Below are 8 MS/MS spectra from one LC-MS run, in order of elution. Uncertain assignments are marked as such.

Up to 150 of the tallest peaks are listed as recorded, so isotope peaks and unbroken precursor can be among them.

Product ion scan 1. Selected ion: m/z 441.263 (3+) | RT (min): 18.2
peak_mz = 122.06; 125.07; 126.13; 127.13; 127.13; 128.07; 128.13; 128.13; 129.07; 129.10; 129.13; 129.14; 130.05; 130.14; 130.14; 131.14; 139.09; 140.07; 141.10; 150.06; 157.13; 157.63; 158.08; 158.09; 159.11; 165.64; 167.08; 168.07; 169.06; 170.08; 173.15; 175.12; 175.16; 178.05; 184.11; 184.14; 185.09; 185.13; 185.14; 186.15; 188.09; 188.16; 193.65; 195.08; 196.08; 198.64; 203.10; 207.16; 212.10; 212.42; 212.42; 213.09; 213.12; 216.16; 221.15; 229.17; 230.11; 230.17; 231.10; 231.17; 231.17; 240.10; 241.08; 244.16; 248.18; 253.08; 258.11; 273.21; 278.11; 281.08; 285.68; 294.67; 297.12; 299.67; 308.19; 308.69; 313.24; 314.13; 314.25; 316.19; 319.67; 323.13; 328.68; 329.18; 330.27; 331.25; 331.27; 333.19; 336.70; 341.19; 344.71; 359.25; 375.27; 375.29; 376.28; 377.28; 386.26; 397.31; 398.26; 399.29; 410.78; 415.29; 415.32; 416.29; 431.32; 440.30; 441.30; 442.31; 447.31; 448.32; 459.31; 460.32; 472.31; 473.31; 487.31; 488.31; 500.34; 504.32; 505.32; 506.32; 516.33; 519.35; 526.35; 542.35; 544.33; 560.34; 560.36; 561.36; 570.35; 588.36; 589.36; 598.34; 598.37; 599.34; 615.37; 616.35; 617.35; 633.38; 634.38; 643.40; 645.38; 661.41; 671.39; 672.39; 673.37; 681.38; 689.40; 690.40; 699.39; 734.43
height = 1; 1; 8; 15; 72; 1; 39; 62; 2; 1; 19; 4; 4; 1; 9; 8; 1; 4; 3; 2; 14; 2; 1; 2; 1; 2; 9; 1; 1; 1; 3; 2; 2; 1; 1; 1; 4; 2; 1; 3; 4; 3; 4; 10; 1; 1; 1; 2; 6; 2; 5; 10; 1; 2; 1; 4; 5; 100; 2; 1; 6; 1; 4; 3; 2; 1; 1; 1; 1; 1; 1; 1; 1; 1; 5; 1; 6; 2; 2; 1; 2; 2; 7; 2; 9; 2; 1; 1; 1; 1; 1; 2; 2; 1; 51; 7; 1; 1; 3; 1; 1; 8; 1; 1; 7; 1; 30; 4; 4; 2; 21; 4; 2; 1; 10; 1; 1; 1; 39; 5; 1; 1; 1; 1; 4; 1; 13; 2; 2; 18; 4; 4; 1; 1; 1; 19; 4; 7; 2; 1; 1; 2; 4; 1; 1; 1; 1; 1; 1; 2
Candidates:
#1 K(+229.16)TETQEK(+229.16) (80%)
Measured neutral mass: 1320.767 Da
Identified fragments: 126.13: reporter, 127.13: reporter, 127.13: reporter, 128.13: reporter, 128.13: reporter, 129.13: reporter, 129.14: reporter, 130.14: reporter, 130.14: reporter, 131.14: reporter, 203.10: internal-TE-CO, 212.10: internal-TQ-H2O, 213.09: internal-TE-H2O, 221.15: b2-H2O++, 230.11: internal-TQ, 230.17: tag ion, 231.10: internal-TE, 231.17: tag ion M+1, 240.10: internal-QE-H2O, 244.16: y2-H2O++, 258.11: internal-QE, 285.68: b3-H2O++, 308.19: y3-H2O++, 308.69: y3-H2O++ M+1, 330.27: a1+, 331.27: a1+ M+1, 359.25: y1-NH3+, 376.28: y1+, 377.28: y1+ M+1, 431.32: a2+, 459.31: b2+, 460.32: b2+ M+1, 487.31: y2-H2O+, 488.31: y2-H2O+ M+1, 505.32: y2+, 506.32: y2+ M+1, 560.36: a3+, 561.36: a3+ M+1, 570.35: b3-H2O+, 588.36: b3+, 589.36: b3+ M+1, 615.37: y3-H2O+, 616.35: y3-NH3+, 617.35: y3-NH3+ M+1, 633.38: y3+, 634.38: y3+ M+1, 661.41: a4+, 671.39: b4-H2O+, 672.39: b4-H2O+ M+1, 689.40: b4+, 734.43: y4+

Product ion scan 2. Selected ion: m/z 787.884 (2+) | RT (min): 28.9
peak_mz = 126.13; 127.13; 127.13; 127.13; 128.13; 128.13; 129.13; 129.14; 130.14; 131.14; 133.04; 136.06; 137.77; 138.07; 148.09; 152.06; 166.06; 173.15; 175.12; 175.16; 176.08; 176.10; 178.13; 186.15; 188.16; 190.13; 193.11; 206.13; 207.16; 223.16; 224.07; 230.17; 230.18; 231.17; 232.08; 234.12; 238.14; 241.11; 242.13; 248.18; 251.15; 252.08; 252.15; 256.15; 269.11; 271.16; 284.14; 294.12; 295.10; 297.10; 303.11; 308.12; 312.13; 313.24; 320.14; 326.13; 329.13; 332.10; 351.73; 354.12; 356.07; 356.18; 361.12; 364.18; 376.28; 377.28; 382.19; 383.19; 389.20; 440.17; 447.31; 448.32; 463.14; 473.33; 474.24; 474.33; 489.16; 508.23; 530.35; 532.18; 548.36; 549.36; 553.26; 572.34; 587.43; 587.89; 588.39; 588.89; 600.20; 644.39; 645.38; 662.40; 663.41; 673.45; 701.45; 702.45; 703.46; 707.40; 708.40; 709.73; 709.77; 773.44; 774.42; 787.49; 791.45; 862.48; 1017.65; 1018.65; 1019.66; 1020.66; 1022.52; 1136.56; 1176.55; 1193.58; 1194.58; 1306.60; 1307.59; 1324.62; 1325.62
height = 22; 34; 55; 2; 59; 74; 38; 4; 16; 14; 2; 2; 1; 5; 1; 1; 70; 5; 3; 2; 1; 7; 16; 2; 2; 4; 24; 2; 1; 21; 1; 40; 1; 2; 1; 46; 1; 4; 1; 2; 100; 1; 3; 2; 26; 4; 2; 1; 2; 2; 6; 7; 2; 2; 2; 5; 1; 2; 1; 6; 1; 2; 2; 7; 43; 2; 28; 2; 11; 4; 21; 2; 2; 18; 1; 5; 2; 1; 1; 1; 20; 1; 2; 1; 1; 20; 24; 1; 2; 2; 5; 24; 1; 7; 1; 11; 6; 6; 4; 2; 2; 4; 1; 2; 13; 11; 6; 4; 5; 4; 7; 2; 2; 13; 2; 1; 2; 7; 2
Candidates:
#1 IHMGNC(+57.02)AENTAK(+229.16) (99%)
Modified residues: carbamidomethylation on C6 and a TMT 6/10/11-plex tag on K12
Calculated mass: 1573.7544 Da
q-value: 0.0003
Measured neutral mass: 1573.753 Da
Order not fixed by the main ion series: I1-H2
Identified fragments: 126.13: reporter, 127.13: reporter, 127.13: reporter, 127.13: reporter, 128.13: reporter, 128.13: reporter, 129.13: reporter, 129.14: reporter, 130.14: reporter, 131.14: reporter, 133.04: imm(C(cam)), 223.16: a2+, 230.17: tag ion, 231.17: tag ion M+1, 232.08: internal-C(+57.02)A, 241.11: internal-HM-CO, 251.15: b2+, 252.15: b2+ M+1, 269.11: internal-HM, 303.11: internal-MGN, 326.13: internal-HMG, 332.10: internal-GNC(+57.02), 361.12: internal-C(+57.02)AE, 364.18: b3-H2O+, 376.28: y1+, 377.28: y1+ M+1, 382.19: b3+, 383.19: b3+ M+1, 440.17: internal-HMGN, 447.31: y2+, 448.32: y2+ M+1, 463.14: internal-MGNC(+57.02), 530.35: y3-H2O+, 548.36: y3+, 549.36: y3+ M+1, 553.26: b5+, 644.39: y4-H2O+, 645.38: y4-NH3+, 662.40: y4+, 663.41: y4+ M+1, 773.44: y5-H2O+, 774.42: y5-NH3+, 791.45: y5+, 862.48: y6+, 1022.52: y7+, 1136.56: y8+, 1176.55: y9-NH3+, 1193.58: y9+, 1194.58: y9+ M+1, 1306.60: y10-H2O+, 1307.59: y10-NH3+, 1324.62: y10+, 1325.62: y10+ M+1

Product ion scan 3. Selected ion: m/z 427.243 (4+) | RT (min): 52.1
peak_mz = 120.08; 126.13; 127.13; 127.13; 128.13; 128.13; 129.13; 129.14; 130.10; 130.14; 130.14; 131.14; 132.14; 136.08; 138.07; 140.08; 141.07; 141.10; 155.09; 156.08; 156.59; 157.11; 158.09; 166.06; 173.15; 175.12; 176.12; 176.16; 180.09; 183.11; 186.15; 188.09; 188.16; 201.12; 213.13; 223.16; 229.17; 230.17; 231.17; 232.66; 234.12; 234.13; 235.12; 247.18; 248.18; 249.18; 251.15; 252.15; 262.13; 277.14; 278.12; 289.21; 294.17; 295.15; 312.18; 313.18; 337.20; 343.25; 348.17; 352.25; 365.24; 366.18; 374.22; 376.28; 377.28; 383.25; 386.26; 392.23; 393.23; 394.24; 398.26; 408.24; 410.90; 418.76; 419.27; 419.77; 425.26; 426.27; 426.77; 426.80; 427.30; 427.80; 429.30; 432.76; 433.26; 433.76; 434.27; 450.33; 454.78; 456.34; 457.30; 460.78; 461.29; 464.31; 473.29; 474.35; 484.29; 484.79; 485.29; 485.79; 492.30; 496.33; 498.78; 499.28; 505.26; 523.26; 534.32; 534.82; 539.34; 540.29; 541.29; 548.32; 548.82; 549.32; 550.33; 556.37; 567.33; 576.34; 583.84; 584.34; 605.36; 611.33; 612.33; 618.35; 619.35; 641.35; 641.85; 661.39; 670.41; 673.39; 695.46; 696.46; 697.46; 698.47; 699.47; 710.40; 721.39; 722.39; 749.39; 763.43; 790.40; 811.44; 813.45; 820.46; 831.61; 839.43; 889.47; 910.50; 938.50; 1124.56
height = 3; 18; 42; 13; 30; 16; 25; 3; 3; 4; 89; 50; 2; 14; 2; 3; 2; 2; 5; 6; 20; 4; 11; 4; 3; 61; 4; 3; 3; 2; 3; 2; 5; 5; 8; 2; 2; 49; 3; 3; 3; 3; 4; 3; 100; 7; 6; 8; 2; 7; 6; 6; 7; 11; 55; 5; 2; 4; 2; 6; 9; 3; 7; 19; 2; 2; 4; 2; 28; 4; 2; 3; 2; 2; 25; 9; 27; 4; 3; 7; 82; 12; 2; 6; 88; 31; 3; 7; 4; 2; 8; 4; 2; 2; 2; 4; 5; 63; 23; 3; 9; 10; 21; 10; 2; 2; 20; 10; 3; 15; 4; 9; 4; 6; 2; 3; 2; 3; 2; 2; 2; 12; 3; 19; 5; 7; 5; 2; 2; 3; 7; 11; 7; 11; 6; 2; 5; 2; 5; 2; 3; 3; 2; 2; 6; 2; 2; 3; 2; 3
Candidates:
#1 (+229.16)-MM(+15.99)K(+229.16)DLEGLHR at M+2 (50%)
#2 (+229.16)-M(+15.99)MK(+229.16)DLEGLHR at M+2 (45%)
These differ only in where the modification sits.
Measured neutral mass: 1704.943 Da (M+2 peak)
Identified fragments, assuming the first: 126.13: reporter, 127.13: reporter, 127.13: reporter, 128.13: reporter, 128.13: reporter, 129.13: reporter, 129.14: reporter, 130.14: reporter, 130.14: reporter, 131.14: reporter, 132.14: reporter M+1, 156.59: y2++, 157.11: y1-H2O+, 158.09: y1-NH3+, 175.12: y1+, 176.12: y1+ M+1, 213.13: y3++, 230.17: tag ion, 231.17: tag ion M+1, 294.17: y2-H2O+, 295.15: y2-NH3+, 312.18: y2+, 313.18: y2+ M+1, 408.24: y3-NH3+, 425.26: y3+, 426.27: y3+ M+1, 611.33: y5+, 612.33: y5+ M+1, 839.43: y7+

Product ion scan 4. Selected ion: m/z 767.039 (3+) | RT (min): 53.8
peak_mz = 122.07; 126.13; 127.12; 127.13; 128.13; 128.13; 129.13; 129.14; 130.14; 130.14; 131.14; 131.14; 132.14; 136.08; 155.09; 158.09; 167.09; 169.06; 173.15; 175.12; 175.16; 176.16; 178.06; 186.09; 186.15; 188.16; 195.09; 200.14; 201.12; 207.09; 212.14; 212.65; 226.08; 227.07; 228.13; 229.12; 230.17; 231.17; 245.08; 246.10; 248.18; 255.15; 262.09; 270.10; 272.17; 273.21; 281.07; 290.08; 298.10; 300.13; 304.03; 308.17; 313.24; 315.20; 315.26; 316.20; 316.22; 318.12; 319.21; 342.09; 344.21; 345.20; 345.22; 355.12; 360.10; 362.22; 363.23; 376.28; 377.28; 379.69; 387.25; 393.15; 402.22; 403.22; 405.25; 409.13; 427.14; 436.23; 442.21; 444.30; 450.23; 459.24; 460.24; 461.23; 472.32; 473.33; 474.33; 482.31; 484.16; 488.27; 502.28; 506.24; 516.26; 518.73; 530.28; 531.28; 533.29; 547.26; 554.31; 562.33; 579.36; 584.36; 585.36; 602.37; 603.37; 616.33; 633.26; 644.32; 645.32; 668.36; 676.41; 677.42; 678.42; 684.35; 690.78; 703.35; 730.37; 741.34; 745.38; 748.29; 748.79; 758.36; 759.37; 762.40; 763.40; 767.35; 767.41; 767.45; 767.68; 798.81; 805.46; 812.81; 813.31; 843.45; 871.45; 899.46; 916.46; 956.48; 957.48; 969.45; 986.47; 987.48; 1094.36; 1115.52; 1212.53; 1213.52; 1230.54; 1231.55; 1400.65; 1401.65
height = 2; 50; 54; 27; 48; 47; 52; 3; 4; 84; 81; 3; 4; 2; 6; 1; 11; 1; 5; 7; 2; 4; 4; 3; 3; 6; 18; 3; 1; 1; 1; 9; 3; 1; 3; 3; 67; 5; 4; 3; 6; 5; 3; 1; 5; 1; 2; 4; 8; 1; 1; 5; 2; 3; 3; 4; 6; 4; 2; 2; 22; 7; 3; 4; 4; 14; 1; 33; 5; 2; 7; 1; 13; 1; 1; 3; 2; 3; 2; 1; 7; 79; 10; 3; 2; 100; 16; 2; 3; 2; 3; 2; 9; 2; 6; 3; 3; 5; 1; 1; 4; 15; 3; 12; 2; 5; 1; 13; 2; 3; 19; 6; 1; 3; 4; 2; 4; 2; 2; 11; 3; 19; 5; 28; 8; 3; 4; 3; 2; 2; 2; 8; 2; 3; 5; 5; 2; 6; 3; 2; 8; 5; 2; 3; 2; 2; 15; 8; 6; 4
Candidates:
#1 (+229.16)-NN(+0.98)GQNLDEDLGHC(+57.02)EPK(+229.16) (95%)
Modified residues: a TMT 6/10/11-plex tag on the N-terminus, deamidation on N2, carbamidomethylation on C13 and a TMT 6/10/11-plex tag on K16
Calculated mass: 2298.0952 Da
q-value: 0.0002
Measured neutral mass: 2298.095 Da
Order not fixed by the main ion series: none
Identified fragments: 126.13: reporter, 127.12: reporter, 127.13: reporter, 128.13: reporter, 128.13: reporter, 129.13: reporter, 129.14: reporter, 130.14: reporter, 130.14: reporter, 131.14: reporter, 131.14: reporter, 132.14: reporter M+1, 158.09: internal-GQ-CO, 167.09: internal-GH-CO, 186.09: internal-GQ, 195.09: internal-GH, 200.14: internal-NL-CO, 201.12: internal-LD-CO, 227.07: internal-DE-H2O, 228.13: internal-NL, 229.12: internal-LD, 230.17: tag ion, 231.17: tag ion M+1, 245.08: internal-DE, 262.09: internal-C(+57.02)E-CO, 270.10: internal-HC(+57.02)-CO, 290.08: internal-C(+57.02)E, 298.10: internal-HC(+57.02), 300.13: internal-GQN, 308.17: internal-LGH, 316.22: a1+, 342.09: internal-DED-H2O, 344.21: b1+, 345.22: b1+ M+1, 355.12: internal-GHC(+57.02), 360.10: internal-DED, 376.28: y1+, 377.28: y1+ M+1, 409.13: internal-HC(+57.02)E-H2O, 427.14: internal-HC(+57.02)E, 442.21: b2-NH3+, 450.23: y5++, 459.24: b2+, 460.24: b2+ M+1, 473.33: y2+, 474.33: y2+ M+1, 484.16: internal-GHC(+57.02)E, 488.27: a3+, 516.26: b3+, 584.36: y3-H2O+, 585.36: y3-H2O+ M+1, 602.37: y3+, 603.37: y3+ M+1, 616.33: a4+, 644.32: b4+, 645.32: b4+ M+1, 730.37: a5+, 741.34: b5-NH3+, 745.38: y4-NH3+, 758.36: b5+, 759.37: b5+ M+1, 762.40: y4+, 763.40: y4+ M+1, 843.45: a6+, 871.45: b6+, 899.46: y5+, 956.48: y6+, 957.48: y6+ M+1, 969.45: b7-NH3+, 986.47: b7+, 987.48: b7+ M+1, 1115.52: b8+, 1212.53: b9-H2O+, 1213.52: b9-NH3+, 1230.54: b9+, 1231.55: b9+ M+1, 1400.65: b11+, 1401.65: b11+ M+1

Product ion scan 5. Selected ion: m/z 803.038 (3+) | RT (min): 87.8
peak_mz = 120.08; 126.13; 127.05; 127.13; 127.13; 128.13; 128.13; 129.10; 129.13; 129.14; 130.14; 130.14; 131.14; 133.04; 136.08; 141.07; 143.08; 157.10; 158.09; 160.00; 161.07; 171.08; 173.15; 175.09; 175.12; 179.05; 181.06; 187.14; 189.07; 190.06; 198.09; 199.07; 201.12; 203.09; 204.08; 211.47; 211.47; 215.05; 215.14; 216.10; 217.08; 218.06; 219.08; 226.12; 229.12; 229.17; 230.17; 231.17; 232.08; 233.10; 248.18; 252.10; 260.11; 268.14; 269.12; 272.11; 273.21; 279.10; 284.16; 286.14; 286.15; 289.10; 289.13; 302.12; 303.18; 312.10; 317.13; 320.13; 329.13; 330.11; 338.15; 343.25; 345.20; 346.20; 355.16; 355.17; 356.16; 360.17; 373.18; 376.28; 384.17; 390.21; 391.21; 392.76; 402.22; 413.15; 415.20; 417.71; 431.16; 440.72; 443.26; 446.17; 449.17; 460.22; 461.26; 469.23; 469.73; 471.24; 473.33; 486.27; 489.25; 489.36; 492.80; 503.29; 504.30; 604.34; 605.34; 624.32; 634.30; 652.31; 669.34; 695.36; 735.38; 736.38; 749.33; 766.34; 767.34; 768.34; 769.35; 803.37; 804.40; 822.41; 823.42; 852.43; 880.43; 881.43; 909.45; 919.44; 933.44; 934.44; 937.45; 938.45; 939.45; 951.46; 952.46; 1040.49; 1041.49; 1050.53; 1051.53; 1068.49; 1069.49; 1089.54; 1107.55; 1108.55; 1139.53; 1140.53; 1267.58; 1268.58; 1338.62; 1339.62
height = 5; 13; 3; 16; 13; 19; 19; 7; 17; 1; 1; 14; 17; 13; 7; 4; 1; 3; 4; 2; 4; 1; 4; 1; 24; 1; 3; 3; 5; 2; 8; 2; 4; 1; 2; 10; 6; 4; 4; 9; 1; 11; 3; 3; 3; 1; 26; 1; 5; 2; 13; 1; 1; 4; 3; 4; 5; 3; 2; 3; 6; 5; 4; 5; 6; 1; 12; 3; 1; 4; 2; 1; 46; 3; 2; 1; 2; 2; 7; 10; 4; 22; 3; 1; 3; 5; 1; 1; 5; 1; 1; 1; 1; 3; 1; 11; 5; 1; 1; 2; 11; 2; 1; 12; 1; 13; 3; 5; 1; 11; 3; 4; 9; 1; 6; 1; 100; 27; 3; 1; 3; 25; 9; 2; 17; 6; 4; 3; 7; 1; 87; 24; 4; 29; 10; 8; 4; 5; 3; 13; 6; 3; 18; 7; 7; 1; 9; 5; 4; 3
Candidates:
#1 (+229.16)-N(+0.98)GSYDIGMAC(+57.02)GVESMTLSQR at M+1 (90%)
Modified residues: a TMT 6/10/11-plex tag on the N-terminus, deamidation on N1 and carbamidomethylation on C10
Calculated mass: 2405.0864 Da
Measured neutral mass: 2406.092 Da (M+1 peak)
Order not fixed by the main ion series: none
Identified fragments: 126.13: reporter, 127.13: reporter, 127.13: reporter, 128.13: reporter, 128.13: reporter, 129.10: internal-GV-CO, 129.13: reporter, 129.14: reporter, 130.14: reporter, 130.14: reporter, 131.14: reporter, 133.04: imm(C(cam)), 136.08: imm(Y), 157.10: internal-GV, 158.09: y1-NH3+, 161.07: internal-GM-CO, 175.09: internal-MA-CO, 175.12: y1+, 187.14: internal-TL-CO, 189.07: internal-GM, 190.06: internal-C(+57.02)G-CO, 198.09: internal-SQ-H2O, 199.07: internal-ES-H2O, 201.12: internal-LS, 203.09: internal-MA, 204.08: internal-AC(+57.02)-CO, 215.14: internal-TL, 216.10: internal-SQ, 217.08: internal-ES, 218.06: internal-C(+57.02)G, 219.08: internal-SM, 229.12: internal-DI, 230.17: tag ion, 231.17: tag ion M+1, 232.08: internal-AC(+57.02), 233.10: internal-MT, 260.11: internal-GMA, 279.10: internal-YD, 286.14: internal-DIG, 286.15: y2-NH3+, 289.10: internal-AC(+57.02)G, 302.12: internal-SMT-H2O, 303.18: y2+, 317.13: internal-C(+57.02)GV, 320.13: internal-SMT, 345.20: b1+, 346.20: b1+ M+1, 373.18: y3-NH3+, 390.21: y3+, 391.21: y3+ M+1, 402.22: b2+, 446.17: internal-C(+57.02)GVE, 449.17: internal-ESMT, 461.26: a3+, 471.24: b3-H2O+, 486.27: y4-NH3+, 489.25: b3+, 503.29: y4+, 504.30: y4+ M+1, 604.34: y5+, 605.34: y5+ M+1, 624.32: a4+, 652.31: b4+, 735.38: y6+, 736.38: y6+ M+1, 749.33: b5-H2O+, 767.34: b5+, 768.34: b5+ M+1, 769.35: b5+ M+2, 822.41: y7+, 823.42: y7+ M+1, 852.43: a6+, 880.43: b6+, 881.43: b6+ M+1, 909.45: a7+, 919.44: b7-H2O+, 933.44: y8-H2O+, 934.44: y8-H2O+ M+1, 937.45: b7+, 938.45: b7+ M+1, 939.45: b7+ M+2, 951.46: y8+, 952.46: y8+ M+1, 1040.49: a8+, 1041.49: a8+ M+1, 1050.53: y9+, 1051.53: y9+ M+1, 1068.49: b8+, 1069.49: b8+ M+1, 1089.54: y10-H2O+, 1107.55: y10+, 1108.55: y10+ M+1, 1139.53: b9+, 1140.53: b9+ M+1, 1267.58: y11+, 1268.58: y11+ M+1, 1338.62: y12+, 1339.62: y12+ M+1

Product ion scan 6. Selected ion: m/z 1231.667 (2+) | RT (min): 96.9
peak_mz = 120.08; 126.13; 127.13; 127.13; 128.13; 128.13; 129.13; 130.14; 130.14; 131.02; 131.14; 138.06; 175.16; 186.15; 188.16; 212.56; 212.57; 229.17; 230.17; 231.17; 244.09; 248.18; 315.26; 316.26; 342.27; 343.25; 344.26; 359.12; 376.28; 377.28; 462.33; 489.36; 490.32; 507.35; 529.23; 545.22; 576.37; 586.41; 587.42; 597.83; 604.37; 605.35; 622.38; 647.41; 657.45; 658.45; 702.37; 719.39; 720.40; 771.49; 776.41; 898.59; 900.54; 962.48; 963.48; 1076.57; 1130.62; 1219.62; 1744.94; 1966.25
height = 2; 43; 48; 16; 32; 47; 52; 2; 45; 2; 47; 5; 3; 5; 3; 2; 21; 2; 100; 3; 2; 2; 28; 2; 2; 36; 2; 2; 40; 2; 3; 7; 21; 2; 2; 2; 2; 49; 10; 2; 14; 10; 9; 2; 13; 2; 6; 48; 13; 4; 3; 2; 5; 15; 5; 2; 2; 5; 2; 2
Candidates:
#1 (+229.16)-IFNN(+0.98)GADLSGITEENAPLK(+229.16) (95%)
Modified residues: a TMT 6/10/11-plex tag on the N-terminus, deamidation on N4 and a TMT 6/10/11-plex tag on K19
Calculated mass: 2461.3106 Da
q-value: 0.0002
Measured neutral mass: 2461.319 Da
Order not fixed by the main ion series: A6-D7, L8-G10, T12-E13
Identified fragments: 120.08: imm(F), 126.13: reporter, 127.13: reporter, 127.13: reporter, 128.13: reporter, 128.13: reporter, 129.13: reporter, 130.14: reporter, 130.14: reporter, 131.14: reporter, 230.17: tag ion, 231.17: tag ion M+1, 244.09: internal-EN, 315.26: a1+, 316.26: a1+ M+1, 343.25: b1+, 344.26: b1+ M+1, 359.12: internal-N(+0.98)GAD, 376.28: y1+, 377.28: y1+ M+1, 462.33: a2+, 489.36: y2+, 490.32: b2+, 576.37: a3+, 586.41: y3+, 587.42: y3+ M+1, 604.37: b3+, 657.45: y4+, 658.45: y4+ M+1, 702.37: b4-NH3+, 719.39: b4+, 720.40: b4+ M+1, 771.49: y5+, 776.41: b5+, 900.54: y6+, 962.48: b7+, 963.48: b7+ M+1, 1130.62: y8+, 1219.62: b10+

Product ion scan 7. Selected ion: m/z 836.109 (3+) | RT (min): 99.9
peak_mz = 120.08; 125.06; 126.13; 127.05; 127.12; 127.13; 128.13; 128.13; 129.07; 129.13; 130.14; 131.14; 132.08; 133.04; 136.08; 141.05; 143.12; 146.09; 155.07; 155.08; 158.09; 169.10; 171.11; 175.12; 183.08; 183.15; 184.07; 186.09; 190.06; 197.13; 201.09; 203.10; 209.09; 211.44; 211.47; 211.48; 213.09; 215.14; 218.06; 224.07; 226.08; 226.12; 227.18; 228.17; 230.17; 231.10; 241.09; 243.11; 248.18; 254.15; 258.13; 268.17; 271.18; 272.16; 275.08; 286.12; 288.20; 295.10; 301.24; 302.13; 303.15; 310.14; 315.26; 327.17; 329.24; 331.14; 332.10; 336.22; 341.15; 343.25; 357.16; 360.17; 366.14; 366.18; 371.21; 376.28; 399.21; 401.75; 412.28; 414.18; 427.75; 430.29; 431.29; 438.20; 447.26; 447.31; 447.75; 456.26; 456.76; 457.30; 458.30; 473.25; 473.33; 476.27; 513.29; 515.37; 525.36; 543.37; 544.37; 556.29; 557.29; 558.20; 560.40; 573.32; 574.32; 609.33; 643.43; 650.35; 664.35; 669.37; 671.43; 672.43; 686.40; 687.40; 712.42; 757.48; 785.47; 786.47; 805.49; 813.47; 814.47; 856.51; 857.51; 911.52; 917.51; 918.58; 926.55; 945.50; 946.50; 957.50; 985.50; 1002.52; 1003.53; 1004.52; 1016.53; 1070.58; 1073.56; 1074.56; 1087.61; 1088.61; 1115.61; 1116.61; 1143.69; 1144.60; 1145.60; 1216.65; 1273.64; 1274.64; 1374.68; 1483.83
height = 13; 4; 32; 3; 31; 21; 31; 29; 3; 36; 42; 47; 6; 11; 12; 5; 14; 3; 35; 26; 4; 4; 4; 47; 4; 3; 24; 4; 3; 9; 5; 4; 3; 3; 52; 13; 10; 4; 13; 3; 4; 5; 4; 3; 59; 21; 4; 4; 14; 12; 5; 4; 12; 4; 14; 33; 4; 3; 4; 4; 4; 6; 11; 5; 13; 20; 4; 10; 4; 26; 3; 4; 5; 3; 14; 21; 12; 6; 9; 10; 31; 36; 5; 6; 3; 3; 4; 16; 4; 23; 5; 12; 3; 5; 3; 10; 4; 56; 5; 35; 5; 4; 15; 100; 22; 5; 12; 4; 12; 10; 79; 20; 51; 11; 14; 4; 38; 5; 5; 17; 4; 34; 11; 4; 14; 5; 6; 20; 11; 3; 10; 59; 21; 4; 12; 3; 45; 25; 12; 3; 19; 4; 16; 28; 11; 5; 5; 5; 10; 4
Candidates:
#1 (+229.16)-LSLQNC(+57.02)GLTEAGC(+57.02)GILP(+15.99)GMLR at M+1 (90%)
Modified residues: a TMT 6/10/11-plex tag on the N-terminus, carbamidomethylation on C6, carbamidomethylation on C13 and oxidation on P17
Calculated mass: 2504.2752 Da
Measured neutral mass: 2505.305 Da (M+1 peak)
Order not fixed by the main ion series: E10-P17, G18-M19
Identified fragments: 126.13: reporter, 127.12: reporter, 127.13: reporter, 128.13: reporter, 128.13: reporter, 129.13: reporter, 130.14: reporter, 131.14: reporter, 133.04: imm(C(cam)), 158.09: y1-NH3+, 175.12: y1+, 230.17: tag ion, 254.15: internal-GLT-H2O, 271.18: y2-NH3+, 272.16: internal-GLT, 275.08: internal-GC(+57.02)G, 288.20: y2+, 302.13: internal-TEA, 315.26: a1+, 331.14: internal-C(+57.02)GL, 332.10: internal-NC(+57.02)G, 343.25: b1+, 412.28: b2-H2O+, 430.29: b2+, 431.29: b2+ M+1, 476.27: y4+, 515.37: a3+, 525.36: b3-H2O+, 543.37: b3+, 544.37: b3+ M+1, 643.43: a4+, 671.43: b4+, 672.43: b4+ M+1, 757.48: a5+, 785.47: b5+, 786.47: b5+ M+1, 917.51: a6+, 945.50: b6+, 946.50: b6+ M+1, 985.50: b7-NH3+, 1002.52: b7+, 1003.53: b7+ M+1, 1004.52: b7+ M+2, 1087.61: a8+, 1088.61: a8+ M+1, 1115.61: b8+, 1116.61: b8+ M+1, 1216.65: b9+

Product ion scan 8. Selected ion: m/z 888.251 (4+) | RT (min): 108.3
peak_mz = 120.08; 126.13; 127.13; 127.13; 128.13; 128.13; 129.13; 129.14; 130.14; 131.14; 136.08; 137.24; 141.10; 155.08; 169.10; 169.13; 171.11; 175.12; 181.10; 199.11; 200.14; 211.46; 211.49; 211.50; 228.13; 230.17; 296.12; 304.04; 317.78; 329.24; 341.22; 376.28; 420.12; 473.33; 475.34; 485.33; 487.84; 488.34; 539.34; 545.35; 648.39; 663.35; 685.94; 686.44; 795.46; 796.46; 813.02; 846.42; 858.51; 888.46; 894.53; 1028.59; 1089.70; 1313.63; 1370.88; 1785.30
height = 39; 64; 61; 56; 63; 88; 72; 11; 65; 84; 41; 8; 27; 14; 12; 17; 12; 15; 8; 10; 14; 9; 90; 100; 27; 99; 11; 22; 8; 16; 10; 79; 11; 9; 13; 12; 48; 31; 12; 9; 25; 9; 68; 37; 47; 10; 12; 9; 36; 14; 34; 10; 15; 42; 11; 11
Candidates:
#1 (+229.16)-VVGYFVSGC(+57.02)DPTIMGIGPVPAIN(+0.98)GALK(+229.16)K(+229.16) at M+1 (90%)
Modified residues: a TMT 6/10/11-plex tag on the N-terminus, carbamidomethylation on C9, deamidation on N23, a TMT 6/10/11-plex tag on K27 and a TMT 6/10/11-plex tag on K28
Calculated mass: 3547.9755 Da
Measured neutral mass: 3548.975 Da (M+1 peak)
Order not fixed by the main ion series: V2-G3, S7-D10, P11-V19, P20-I22, G24-K27
Identified fragments: 120.08: imm(F), 126.13: reporter, 127.13: reporter, 127.13: reporter, 128.13: reporter, 128.13: reporter, 129.13: reporter, 129.14: reporter, 130.14: reporter, 131.14: reporter, 136.08: imm(Y), 141.10: internal-PA-CO, 155.08: internal-GP, 169.10: internal-PA, 171.11: internal-GI, 181.10: internal-PT-H2O, 199.11: internal-PT, 228.13: internal-GIG, 230.17: tag ion, 329.24: b1+, 376.28: y1+, 420.12: internal-SGC(+57.02)D, 485.33: b3+, 487.84: y5++, 488.34: y5++ M+1, 545.35: y6++, 648.39: b4+, 685.94: y9++, 686.44: y9++ M+1, 795.46: b5+, 796.46: b5+ M+1, 894.53: b6+, 1089.70: y6+, 1313.63: b10+, 1370.88: y9+

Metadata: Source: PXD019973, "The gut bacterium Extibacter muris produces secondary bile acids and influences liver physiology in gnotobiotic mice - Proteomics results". Taxon: Mus musculus. Liver lysed in urea/CHAPS buffer, desalted, TMT-10-plex labelled; nano-UPLC (C18, 150 min gradient) on Q Exactive HF; search against mouse UniProt in ProteomeDiscoverer 2.2. Sample conditions: material: liver. Proteolysis: trypsin. The mass spectrometer used for acquisition was Q Exactive HF.